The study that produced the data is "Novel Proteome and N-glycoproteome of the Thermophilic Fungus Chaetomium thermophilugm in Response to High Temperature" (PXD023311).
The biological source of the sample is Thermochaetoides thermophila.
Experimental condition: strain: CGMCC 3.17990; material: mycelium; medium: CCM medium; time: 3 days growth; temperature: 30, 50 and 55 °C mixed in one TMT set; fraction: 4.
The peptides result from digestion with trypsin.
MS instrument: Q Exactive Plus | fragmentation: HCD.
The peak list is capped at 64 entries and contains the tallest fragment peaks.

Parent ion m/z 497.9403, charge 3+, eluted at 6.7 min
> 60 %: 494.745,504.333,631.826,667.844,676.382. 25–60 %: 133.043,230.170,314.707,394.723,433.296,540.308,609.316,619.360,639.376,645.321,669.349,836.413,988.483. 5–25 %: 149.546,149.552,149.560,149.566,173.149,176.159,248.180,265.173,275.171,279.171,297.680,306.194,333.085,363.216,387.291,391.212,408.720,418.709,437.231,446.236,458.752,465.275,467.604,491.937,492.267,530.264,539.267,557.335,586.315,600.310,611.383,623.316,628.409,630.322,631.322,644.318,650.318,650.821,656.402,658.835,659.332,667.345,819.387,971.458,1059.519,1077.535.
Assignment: unidentified
Measured neutral mass: 1490.799 Da